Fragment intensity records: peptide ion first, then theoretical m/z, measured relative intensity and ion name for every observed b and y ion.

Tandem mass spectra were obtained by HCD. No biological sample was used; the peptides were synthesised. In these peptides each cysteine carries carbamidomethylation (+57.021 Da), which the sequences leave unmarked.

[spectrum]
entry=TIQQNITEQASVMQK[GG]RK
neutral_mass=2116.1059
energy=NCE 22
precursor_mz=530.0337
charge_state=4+
m/z  Abundance  assignment
147.1128  0.04  y1
215.1390  0.13  b2
343.1976  0.05  b3
397.2205  0.02  y9+++
440.2347  0.03  y10+++
471.2562  0.05  b4
473.9173  0.10  y11+++
495.7793  0.20  y7++
511.6120  0.03  y12+++
531.2979  0.32  y8++
585.2991  0.37  b5
592.3124  0.03  y14+++
595.3271  0.46  y9++
634.9987  0.10  y15+++
659.8484  0.55  y10++
698.3832  0.13  b6
710.3723  1.00  y11++
766.9143  0.04  y12++
823.9358  0.03  y13++

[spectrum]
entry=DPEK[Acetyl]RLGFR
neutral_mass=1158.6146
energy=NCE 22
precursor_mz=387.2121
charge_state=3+
m/z  Abundance  assignment
175.1190  0.02  y1
213.0870  0.08  b2
322.1874  0.03  y2
324.7007  0.11  y5++
334.6718  0.03  b5++
342.1296  0.03  b3
379.2088  0.13  y3
409.7534  0.52  y6++
474.2747  1.00  y7++
492.2929  0.05  y4
522.8011  0.32  y8++

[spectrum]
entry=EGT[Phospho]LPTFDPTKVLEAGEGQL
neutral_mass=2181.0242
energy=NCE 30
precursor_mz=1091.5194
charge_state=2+
m/z  Abundance  assignment
187.0713  0.39  b2
260.1605  0.29  y2
317.1819  0.34  y3
368.0854  0.40  b3
503.2460  0.47  y5
574.2831  0.82  y6
703.3257  0.34  y7
816.4098  0.32  y8
851.4384  0.50  y16++
1241.6736  1.00  y12
1356.7006  0.37  y13
1503.7689  0.20  y14
1701.8694  0.75  y16

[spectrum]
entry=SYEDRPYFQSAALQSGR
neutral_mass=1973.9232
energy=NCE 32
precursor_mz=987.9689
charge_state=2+
m/z  Abundance  assignment
175.1190  0.10  y1
251.1026  0.10  b2
651.2733  0.30  b5
740.8864  1.00  y13++
798.3999  0.40  y14++
1324.6644  0.40  y12

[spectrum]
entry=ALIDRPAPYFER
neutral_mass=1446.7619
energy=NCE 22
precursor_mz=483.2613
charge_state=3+
m/z  Abundance  assignment
185.1284  0.09  b2
356.1767  0.04  y5++
451.2299  0.02  y3
518.2722  0.03  y8++
575.7856  0.19  y9++
614.2933  0.02  y4
632.3276  1.00  y10++
688.8697  0.05  y11++
711.3461  0.04  y5
737.4304  0.03  b7

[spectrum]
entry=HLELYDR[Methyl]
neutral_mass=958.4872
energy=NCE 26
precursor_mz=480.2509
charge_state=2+
m/z  Abundance  assignment
189.1346  0.23  y1
251.1503  0.63  b2
304.1616  0.02  y2
380.1928  0.07  b3
467.2249  0.07  y3
493.2769  0.04  b4
580.3090  0.21  y4
656.3402  0.01  b5
709.3515  1.00  y5
771.3672  0.08  b6
822.4356  0.59  y6

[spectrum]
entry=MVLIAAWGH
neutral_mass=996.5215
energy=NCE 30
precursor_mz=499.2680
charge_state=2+
m/z  Abundance  assignment
156.0768  0.40  y1
213.0982  0.44  y2
231.1162  1.00  b2
327.6715  0.02  y6++
344.2002  0.44  b3
384.2136  0.03  y7++
399.1775  0.36  y3
457.2843  0.02  b4
470.2146  0.28  y4
528.3214  0.02  b5
541.2518  0.80  y5
654.3358  0.52  y6
767.4199  0.78  y7
866.4883  0.09  y8

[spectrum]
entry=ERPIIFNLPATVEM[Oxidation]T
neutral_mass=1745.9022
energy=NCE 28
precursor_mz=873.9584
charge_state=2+
m/z  Abundance  assignment
120.0655  0.02  y1
267.1009  0.63  y2
286.1510  0.20  b2
396.1435  0.43  y3
435.7452  0.04  b7++
492.2873  0.10  b8++
495.2119  0.11  y4
496.2878  0.10  b4
540.8137  0.03  b9++
576.3322  0.04  b10++
596.2596  0.11  y5
609.3719  0.29  b5
626.8561  0.11  b11++
676.3903  0.04  b12++
740.9116  0.13  b13++
756.4403  0.11  b6
764.3495  0.70  y7
814.4293  0.06  b14++
870.4832  0.21  b7
877.4335  0.07  y8
983.5673  1.00  b8
991.4765  0.02  y9
1080.6200  0.03  b9
1138.5449  0.03  y10
1151.6571  0.24  b10
1252.7048  0.21  b11
1351.7732  0.40  b12
1461.7657  0.03  y13
1480.8158  0.31  b13

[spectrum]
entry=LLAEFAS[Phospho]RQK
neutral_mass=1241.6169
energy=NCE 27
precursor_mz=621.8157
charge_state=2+
m/z  Abundance  assignment
147.1128  0.12  y1
227.1754  1.00  b2
275.1714  0.03  y2
298.2125  0.38  b3
408.6918  0.02  y6++
427.2551  0.24  b4
431.2725  0.10  y3
473.2131  0.03  y7++
508.7317  0.44  y8++
565.2737  0.15  y9++
574.3235  0.09  b5
598.2709  0.12  y4
645.3607  0.05  b6
669.3080  0.06  y5
816.3764  0.18  y6
945.4189  0.07  y7
1016.4561  0.34  y8
1096.5187  0.06  b9
1129.5402  0.03  y9

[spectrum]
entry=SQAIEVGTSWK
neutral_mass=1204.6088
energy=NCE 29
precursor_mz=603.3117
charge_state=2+
m/z  Abundance  assignment
147.1128  0.03  y1
216.0979  0.69  b2
287.1350  0.51  b3
333.1921  0.03  y2
400.2191  0.06  b4
420.2242  0.07  y3
521.2719  0.03  y4
578.2933  0.26  y5
677.3617  0.22  y6
806.4043  0.57  y7
919.4883  0.37  y8
990.5255  1.00  y9

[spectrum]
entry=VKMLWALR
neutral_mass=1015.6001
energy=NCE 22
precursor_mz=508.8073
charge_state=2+
m/z  Abundance  assignment
175.1190  0.03  y1
228.1707  0.37  b2
288.2030  0.02  y2
359.2112  0.07  b3
359.2401  0.03  y3
459.2731  0.29  y7++
472.2952  0.06  b4
545.3195  0.20  y4
658.4035  0.28  y5
789.4440  1.00  y6
842.4957  0.02  b7
917.5389  0.02  y7

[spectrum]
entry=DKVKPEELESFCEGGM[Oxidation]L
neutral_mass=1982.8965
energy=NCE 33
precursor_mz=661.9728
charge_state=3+
m/z  Abundance  assignment
132.1019  1.00  y1
244.1292  0.70  b2
279.1373  0.76  y2
336.1588  0.19  y3
343.1976  0.66  b3
349.1976  0.04  b6++
393.1802  0.14  y4
413.7189  0.14  b7++
470.2609  0.18  b8++
471.2926  0.30  b4
522.2228  0.04  y5
534.7822  0.36  b9++
578.2982  0.72  b10++
651.8325  0.39  b11++
682.2535  0.06  y6
697.3879  0.15  b6
731.8478  0.33  b12++
796.3691  0.09  b13++
824.8798  0.13  b14++
826.4305  0.41  b7
853.3905  0.34  b15++
939.5146  0.27  b8
1068.5571  0.22  b9
1155.5892  0.17  b10
1302.6576  0.13  b11

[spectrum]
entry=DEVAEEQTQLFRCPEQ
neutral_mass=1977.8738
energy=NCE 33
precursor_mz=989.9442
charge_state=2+
m/z  Abundance  assignment
147.0764  0.20  y1
245.0768  1.00  b2
276.1190  0.04  y2
344.1452  0.56  b3
373.1718  0.36  y3
415.1823  0.20  b4
533.2025  0.23  y4
544.2249  0.14  b5
673.2675  0.09  b6
689.3035  0.71  y5
801.3261  0.03  b7
818.3752  0.01  y13++
836.3719  0.63  y6
902.3738  0.05  b8
932.4307  0.03  y15++
949.4560  0.44  y7
1077.5146  0.26  y8
1143.5165  0.05  b10
1178.5623  0.39  y9
1290.5848  0.02  b11
1306.6208  0.22  y10
1435.6635  0.14  y11
1446.6859  0.09  b12
1564.7061  0.05  y12
1606.7166  0.02  b13